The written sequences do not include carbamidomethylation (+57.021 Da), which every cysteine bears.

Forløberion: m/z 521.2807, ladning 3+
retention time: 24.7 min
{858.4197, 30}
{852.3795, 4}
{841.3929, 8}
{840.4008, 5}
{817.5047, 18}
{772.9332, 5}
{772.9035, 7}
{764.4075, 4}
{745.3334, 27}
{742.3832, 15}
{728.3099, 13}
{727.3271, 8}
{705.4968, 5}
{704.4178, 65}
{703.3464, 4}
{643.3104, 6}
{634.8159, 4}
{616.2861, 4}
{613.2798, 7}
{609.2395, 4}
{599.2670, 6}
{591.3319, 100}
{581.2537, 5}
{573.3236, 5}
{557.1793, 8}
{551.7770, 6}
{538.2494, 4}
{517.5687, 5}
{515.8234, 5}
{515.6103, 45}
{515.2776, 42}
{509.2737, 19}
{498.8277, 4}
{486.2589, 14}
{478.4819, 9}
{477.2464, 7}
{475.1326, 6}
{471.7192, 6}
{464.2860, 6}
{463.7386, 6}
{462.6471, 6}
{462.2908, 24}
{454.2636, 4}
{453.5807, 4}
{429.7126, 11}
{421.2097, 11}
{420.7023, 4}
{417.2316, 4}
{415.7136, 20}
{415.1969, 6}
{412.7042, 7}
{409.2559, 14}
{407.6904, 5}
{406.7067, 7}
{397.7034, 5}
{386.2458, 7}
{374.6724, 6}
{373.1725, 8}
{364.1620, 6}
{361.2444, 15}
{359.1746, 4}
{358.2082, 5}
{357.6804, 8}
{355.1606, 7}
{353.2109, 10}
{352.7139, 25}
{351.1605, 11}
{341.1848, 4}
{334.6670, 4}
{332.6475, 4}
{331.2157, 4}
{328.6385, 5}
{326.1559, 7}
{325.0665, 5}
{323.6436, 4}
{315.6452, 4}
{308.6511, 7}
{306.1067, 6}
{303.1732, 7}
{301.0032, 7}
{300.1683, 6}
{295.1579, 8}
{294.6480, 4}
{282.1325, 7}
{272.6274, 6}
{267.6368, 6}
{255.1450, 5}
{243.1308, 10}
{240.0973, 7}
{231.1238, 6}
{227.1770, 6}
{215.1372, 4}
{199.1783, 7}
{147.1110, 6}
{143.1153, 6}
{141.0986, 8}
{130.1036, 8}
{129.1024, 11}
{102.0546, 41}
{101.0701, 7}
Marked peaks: 101.0701: a1; 102.0546: immonium E; 129.1024: y1-H2O; 147.1110: y1; 199.1783: internal LL-CO; 215.1372: internal TL; 227.1770: internal LL; 308.6511: b5 2+; 341.1848: b3-NH3; 352.7139: y6 2+; 358.2082: b3; 361.2444: y3; 364.1620: b6-H2O 2+; 373.1725: b6 2+; 409.2559: y7 2+; 420.7023: b7-H2O 2+; 429.7126: b7 2+; 462.2908: y4; 477.2464: b8-H2O 2+; 486.2589: b8 2+; 515.2776: parent-H2O 3+; 515.6103: parent-NH3 3+; 573.3236: y5-H2O; 591.3319: y5; 599.2670: b5-NH3; 616.2861: b5; 643.3104: b11-NH3 2+; 704.4178: y6; 727.3271: b6-H2O; 728.3099: b6-NH3; 745.3334: b6; 817.5047: y7; 840.4008: b7-H2O; 841.3929: b7-NH3; 858.4197: b7
Potential peptides:
* QKTEEELLETTLK (confidence 0.99)
Modified residues: none | Theoretical neutral mass: 1560.8247 Da | Mass error: -2.8 ppm | Intensity explained: 59% | Bonds covered: 8 of 12 | Protein match: Liver carboxylesterase 1 (CES1, P23141) | Protein positions: 288-300 | Organism: Homo sapiens | Measured neutral mass: 1560.820 Da | Stretches of unproven order: Q1-T3, T11-L12

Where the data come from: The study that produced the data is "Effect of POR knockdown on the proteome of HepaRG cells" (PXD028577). Sample organism: Homo sapiens. Experimental condition: strain: HepaRG; material: differentiated HepaRG cells; genotype: vector control. Digestion: trypsin. Instrument = 6550 iFunnel Q-TOF LC/MS.